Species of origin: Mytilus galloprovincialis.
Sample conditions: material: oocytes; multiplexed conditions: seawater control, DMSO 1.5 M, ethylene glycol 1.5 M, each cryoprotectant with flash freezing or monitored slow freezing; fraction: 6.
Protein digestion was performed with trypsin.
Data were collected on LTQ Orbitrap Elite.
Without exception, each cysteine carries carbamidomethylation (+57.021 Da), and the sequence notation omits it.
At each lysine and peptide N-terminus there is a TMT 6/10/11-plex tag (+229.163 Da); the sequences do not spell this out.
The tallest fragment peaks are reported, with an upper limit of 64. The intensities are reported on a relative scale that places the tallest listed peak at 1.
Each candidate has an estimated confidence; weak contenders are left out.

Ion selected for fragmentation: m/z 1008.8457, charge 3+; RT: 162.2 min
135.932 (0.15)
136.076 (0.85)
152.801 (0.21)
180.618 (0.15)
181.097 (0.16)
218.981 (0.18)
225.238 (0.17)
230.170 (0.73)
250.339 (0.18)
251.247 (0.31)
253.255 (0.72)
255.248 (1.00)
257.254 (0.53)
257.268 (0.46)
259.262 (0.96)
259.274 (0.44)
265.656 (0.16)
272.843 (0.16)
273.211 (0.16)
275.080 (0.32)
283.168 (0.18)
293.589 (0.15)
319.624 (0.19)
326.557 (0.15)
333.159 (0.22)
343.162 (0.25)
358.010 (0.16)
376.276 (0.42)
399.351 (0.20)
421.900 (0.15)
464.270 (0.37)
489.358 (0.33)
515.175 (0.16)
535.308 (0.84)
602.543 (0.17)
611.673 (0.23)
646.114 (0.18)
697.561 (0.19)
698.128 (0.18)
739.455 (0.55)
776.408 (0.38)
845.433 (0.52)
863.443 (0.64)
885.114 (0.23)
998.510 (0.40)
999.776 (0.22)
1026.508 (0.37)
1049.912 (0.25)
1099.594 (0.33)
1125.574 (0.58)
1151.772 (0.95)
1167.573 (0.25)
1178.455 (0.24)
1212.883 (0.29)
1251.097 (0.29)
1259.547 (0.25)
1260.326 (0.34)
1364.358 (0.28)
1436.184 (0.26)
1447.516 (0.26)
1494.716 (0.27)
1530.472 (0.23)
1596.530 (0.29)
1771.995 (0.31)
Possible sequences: {"AYAPSGSYVACGGLDNICSIYSLK": "probable, 90%"}
Formula: C128[13C]8H212N30[15N]2O41S2 | Precursor mass error: +0.5 ppm | Backbone bonds with an ion: 10 of 23 | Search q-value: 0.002 | Precursor neutral mass: 3023.515 Da | Residues the ladder does not order: A1-Y2, P4-G6, A10-I17, C18-I20, Y21-S22
Marked peaks:
376.276 → y1 +K
489.358 → y2 +L
739.455 → y4 +YS
1099.594 → y7 +CSI
464.270 → b2 +AY
535.308 → b3 +A
776.408 → b6 +PSG
863.443 → b7 +S
1026.508 → b8 +Y
1125.574 → b9 +V
845.433 → b7-18
273.211 → a1
998.510 → a8
275.080 → internal CGG
343.162 → internal LDN
136.076 → Imm-Y
230.170 → cleaved tag